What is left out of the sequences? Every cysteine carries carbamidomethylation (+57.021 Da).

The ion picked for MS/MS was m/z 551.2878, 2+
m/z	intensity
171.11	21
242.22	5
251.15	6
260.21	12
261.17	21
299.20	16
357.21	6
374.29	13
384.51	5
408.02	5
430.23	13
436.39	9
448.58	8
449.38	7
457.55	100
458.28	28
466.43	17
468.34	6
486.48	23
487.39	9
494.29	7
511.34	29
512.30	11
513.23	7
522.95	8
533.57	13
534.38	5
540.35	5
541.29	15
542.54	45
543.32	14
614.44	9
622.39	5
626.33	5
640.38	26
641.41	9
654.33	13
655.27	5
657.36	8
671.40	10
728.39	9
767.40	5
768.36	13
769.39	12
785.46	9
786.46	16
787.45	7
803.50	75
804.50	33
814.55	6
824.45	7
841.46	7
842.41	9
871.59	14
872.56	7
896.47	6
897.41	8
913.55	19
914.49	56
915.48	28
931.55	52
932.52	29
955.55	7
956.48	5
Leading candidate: GIQYEHLNK
Certainty: 0.99
Molecular formula: C49H76N14O15
Cleavages seen: 8 of 8
Measured neutral mass: 1100.561 Da
Fragment annotation: {"803.50": "y(6)", "914.49": "y(7)-NH3", "931.55": "y(7)", "542.54": "prec-H2O^2", "804.50": "y(6)+i", "511.34": "y(4)", "932.52": "y(7)+i", "915.48": "y(7)-NH3+i", "640.38": "y(5)", "171.11": "b(2)", "261.17": "y(2)", "466.43": "y(7)^2", "786.46": "y(6)-NH3", "299.20": "b(3)", "374.29": "y(3)", "512.30": "y(4)+i", "785.46": "y(6)-H2O", "641.41": "y(5)+i", "728.39": "b(6)", "522.95": "y(8)^2", "841.46": "b(7)", "824.45": "b(7)-NH3", "787.45": "y(6)-NH3+i", "955.55": "b(8)", "494.29": "y(4)-NH3", "357.21": "y(3)-NH3", "622.39": "y(5)-H2O", "956.48": "b(8)+i"}

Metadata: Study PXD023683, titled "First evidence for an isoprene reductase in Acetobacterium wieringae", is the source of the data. Experimental condition: organism: enrichment culture (Acetobacterium wieringae and Comamonas sp.); material: cells; medium: H2/bicarbonate minimal medium; treatment: isoprene; time: 10 days. The proteins had been digested by trypsin. Measured on Orbitrap Fusion Lumos (HCD). Low-resolution MS/MS; allow 0.5 m/z on fragment masses.